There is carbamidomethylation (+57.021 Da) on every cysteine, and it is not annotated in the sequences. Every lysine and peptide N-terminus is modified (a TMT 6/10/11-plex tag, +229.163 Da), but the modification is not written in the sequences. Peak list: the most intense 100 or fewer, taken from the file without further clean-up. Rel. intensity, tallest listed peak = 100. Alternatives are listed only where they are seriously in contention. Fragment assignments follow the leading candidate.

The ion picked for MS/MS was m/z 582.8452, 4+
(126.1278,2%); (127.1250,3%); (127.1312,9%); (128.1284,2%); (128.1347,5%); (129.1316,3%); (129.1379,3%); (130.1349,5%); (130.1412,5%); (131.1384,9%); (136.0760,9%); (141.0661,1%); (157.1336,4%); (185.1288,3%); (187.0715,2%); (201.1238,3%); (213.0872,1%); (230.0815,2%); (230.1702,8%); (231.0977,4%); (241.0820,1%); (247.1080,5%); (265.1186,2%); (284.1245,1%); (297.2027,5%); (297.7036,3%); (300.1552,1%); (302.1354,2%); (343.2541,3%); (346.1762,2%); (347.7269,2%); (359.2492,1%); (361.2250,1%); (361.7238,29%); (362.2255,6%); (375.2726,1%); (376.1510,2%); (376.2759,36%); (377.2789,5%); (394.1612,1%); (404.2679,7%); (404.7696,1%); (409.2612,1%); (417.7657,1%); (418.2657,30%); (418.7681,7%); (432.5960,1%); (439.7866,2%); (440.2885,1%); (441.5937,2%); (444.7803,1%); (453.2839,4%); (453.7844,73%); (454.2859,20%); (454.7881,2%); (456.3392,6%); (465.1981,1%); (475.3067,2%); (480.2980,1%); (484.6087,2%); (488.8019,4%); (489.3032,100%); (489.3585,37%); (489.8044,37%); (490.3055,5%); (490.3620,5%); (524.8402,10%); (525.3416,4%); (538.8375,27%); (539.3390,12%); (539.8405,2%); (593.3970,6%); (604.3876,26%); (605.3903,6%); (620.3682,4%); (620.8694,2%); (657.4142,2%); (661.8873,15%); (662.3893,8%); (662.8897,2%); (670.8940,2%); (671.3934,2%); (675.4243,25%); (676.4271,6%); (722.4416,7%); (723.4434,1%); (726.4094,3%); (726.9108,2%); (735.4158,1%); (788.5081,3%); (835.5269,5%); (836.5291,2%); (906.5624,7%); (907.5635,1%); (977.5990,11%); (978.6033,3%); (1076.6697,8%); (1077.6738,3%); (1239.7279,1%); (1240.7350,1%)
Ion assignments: 376.28 y1, 489.36 y2, 604.39 y3, 675.42 y4, 788.51 y5, 343.25 b1, 456.34 b2, 593.40 b3, 297.20 b3 2+, 722.44 b4, 361.72 b4 2+, 835.53 b5, 418.27 b5 2+, 906.56 b6, 453.78 b6 2+, 977.60 b7, 489.30 b7 2+, 1076.67 b8, 538.84 b8 2+, 1239.73 b9, 620.37 b9 2+, 670.89 b10 2+, 735.42 b11 2+, 359.25 y1-NH3, 657.41 y4-H2O, 409.26 b5-H2O 2+, 444.78 b6-H2O 2+, 480.30 b7-H2O 2+, 661.89 b10-H2O 2+, 726.41 b11-H2O 2+, 157.13 int. LA-CO, 185.13 int. LA, 187.07 int. AD, 213.09 int. TE-H2O, 231.10 int. TE, 247.11 int. YT-H2O, 265.12 int. YT, 284.12 int. TEA-H2O, 300.16 int. IAD, 302.14 int. TEA, 376.15 int. YTE-H2O, 394.16 int. YTE, 465.20 int. YTEA, 136.08 immonium Y, 230.17 intact tag, 126.13 tag reporter, 127.13 tag reporter, 127.13 tag reporter, 128.13 tag reporter, 128.13 tag reporter, 129.13 tag reporter, 129.14 tag reporter, 130.13 tag reporter, 130.14 tag reporter, 131.14 tag reporter, 297.70 b3 2+ 13C, 362.23 b4 2+ 13C, 377.28 y1 13C, 418.77 b5 2+ 13C, 454.29 b6 2+ 13C, 454.79 b6 2+ 13C2, 489.80 b7 2+ 13C, 490.31 b7 2+ 13C2, 490.36 y2 13C, 539.34 b8 2+ 13C, 539.84 b8 2+ 13C2, 605.39 y3 13C, 620.87 b9 2+ 13C, 662.39 b10-H2O 2+ 13C, 662.89 b10-H2O 2+ 13C2, 671.39 b10 2+ 13C, 676.43 y4 13C, 723.44 b4 13C, 726.91 b11-H2O 2+ 13C, 836.53 b5 13C, 907.56 b6 13C, 978.60 b7 13C, 1077.67 b8 13C, 1240.74 b9 13C
Suggested sequence: LIHELAAVYTEAIADIK [0.99]
Error: +0.5 ppm; Explained intensity: 93%; Bond coverage: 16 of 16; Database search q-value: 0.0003; Stretches of unproven order: none

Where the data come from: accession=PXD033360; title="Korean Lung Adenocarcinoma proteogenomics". The origin of the sample is Homo sapiens. Conditions of this sample: material: lung tissue; clinical group: never-smoker lung adenocarcinoma without EGFR or ALK alteration; extract: tryptic peptides, high-pH reversed-phase fraction, global proteome; fraction: 10. The digest was prepared with trypsin. Acquired on Q Exactive with HCD.